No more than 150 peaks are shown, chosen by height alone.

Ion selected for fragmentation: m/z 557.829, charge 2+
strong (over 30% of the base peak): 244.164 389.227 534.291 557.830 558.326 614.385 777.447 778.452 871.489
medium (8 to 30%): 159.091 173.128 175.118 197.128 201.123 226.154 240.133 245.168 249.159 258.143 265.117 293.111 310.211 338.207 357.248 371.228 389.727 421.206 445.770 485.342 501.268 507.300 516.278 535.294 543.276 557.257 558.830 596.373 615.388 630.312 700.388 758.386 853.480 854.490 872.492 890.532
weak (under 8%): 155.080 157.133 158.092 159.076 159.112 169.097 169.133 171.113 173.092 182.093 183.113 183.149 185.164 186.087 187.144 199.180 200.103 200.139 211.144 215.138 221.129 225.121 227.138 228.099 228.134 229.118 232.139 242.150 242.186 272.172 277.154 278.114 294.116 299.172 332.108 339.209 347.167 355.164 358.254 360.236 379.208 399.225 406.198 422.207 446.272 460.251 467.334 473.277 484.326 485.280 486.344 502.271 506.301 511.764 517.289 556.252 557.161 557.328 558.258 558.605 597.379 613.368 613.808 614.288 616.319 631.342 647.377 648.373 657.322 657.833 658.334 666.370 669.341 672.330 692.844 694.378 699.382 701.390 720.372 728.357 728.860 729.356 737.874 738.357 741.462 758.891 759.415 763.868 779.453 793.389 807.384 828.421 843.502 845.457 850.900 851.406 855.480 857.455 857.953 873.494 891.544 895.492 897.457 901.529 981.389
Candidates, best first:
- [Gln->pyro-Glu]-QLIYEKLPK, secure, 99%
Modifications: cyclisation to pyroglutamate on the N-terminus
Chemical formula: C54H87N11O14
Calculated monoisotopic mass: 1113.6434 Da
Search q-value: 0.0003
Neutral mass: 1113.643 Da
Marked peaks:
183.149,int(LP-CO)
197.128,a2
211.144,int(LP)
225.121,b2
226.154,y2-H2O
227.138,y2-NH3
240.133,int(EK-H2O)
242.186,int(KL)
244.164,y2
245.168,y2 M+1
249.159,int(IY-CO)
258.143,int(EK)
265.117,int(YE-CO)
277.154,int(IY)
293.111,int(YE)
294.116,int(YE) M+1
310.211,a3
338.207,b3
339.209,b3 M+1
357.248,y3
358.254,y3 M+1
371.228,int(EKL)
389.227,y6 2+
389.727,y6 2+ M+1
406.198,int(IYE)
421.206,int(YEK)
422.207,int(YEK) M+1
445.770,y7 2+
446.272,y7 2+ M+1
467.334,y4-H2O
473.277,a4
485.342,y4
486.344,y4 M+1
501.268,b4
502.271,b4 M+1
534.291,int(IYEK)
535.294,int(IYEK) M+1
557.830,p 2+
596.373,y5-H2O
597.379,y5-H2O M+1
614.385,y5
615.388,y5 M+1
630.312,b5
777.447,y6
778.452,y6 M+1
779.453,y6 M+2
853.480,b7-H2O
854.490,b7-H2O M+1
871.489,b7
872.492,b7 M+1
873.494,b7 M+2
890.532,y7
891.544,y7 M+1

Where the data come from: Derived from Nicotiana benthamiana. Sample details: material: leaf; treatment: vehicle (DMSO). The digesting enzyme was trypsin. Instrument = Q Exactive; fragmentation = HCD.